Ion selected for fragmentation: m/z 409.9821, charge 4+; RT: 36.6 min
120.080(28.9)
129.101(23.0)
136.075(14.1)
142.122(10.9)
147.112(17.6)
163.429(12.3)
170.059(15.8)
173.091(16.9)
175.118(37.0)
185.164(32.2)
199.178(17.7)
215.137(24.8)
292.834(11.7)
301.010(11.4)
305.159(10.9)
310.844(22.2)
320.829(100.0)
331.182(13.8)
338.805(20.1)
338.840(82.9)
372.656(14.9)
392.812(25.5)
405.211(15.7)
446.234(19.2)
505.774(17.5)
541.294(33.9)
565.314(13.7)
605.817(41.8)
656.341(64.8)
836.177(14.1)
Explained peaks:
175.118	y1
446.234	y4
505.774	y9^2+
541.294	y10^2+
605.817	y11^2+
656.341	y12^2+
185.164	a2
Best hit: VLLTEASAHLRPSSR
Reliability: 0.90
Elemental formula: C70H121N23O22 | Mass error: -3.9 ppm | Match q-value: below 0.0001 | Protein's organism: Nitrospira moscoviensis | Order not fixed by the main ion series: V1-L3, S7-R11, P12-S14

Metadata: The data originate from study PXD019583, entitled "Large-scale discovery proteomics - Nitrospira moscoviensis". organism=Nitrospira moscoviensis. Recorded for this sample: run type: fraction series; strain: M-1; genome: NZ_CP011801.1; material: cells; medium: NOB mineral salts medium with nitrite; setting: membrane bioreactor, steady state; extract: soluble protein fraction, high pH reversed-phase fractionated; fraction: high pH fraction 8. The proteins underwent trypsin digestion. The instrument used was Q Exactive.